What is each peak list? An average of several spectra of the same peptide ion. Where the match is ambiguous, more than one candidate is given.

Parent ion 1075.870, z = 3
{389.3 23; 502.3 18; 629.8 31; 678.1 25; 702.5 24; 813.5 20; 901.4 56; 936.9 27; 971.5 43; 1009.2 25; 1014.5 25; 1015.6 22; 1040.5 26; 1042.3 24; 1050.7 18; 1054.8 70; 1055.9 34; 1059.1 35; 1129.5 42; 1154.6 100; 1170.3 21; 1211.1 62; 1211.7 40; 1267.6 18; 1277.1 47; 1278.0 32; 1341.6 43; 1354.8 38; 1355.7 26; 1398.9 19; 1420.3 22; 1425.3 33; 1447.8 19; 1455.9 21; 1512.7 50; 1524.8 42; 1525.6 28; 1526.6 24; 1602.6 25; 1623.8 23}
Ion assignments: 389.3 = y4; 502.3 = y5; 702.5 = y7; 901.4 = y9; 1014.5 = y10; 1129.5 = y11; 1602.6 = y15; 936.9 = y18^2; 1154.6 = y22^2; 1211.1 = y23^2; 1277.1 = y24^2; 1341.6 = y25^2; 1398.9 = y26^2; 1455.9 = y27^2; 1512.7 = y28^2; 1042.3 = y29^3; 1170.3 = b10; 1524.8 = b14; 1623.8 = b15; 813.5 = y8-17; 1267.6 = y24-18^2
Proposed peptide: TTINDEMLHDLAAVVDDDKDIAQSIINAGK
ID confidence: very strong
Matched intensity: 55% | Bond coverage: 18 of 29 | Source protein: Nucleolar protein 56 (nop56, O94514) | Location: 223-252 | Organism: Schizosaccharomyces pombe

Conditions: The sample material stems from Schizosaccharomyces pombe. For these spectra the fragmentation method was CID. Fragment m/z values are accurate only to about 0.5.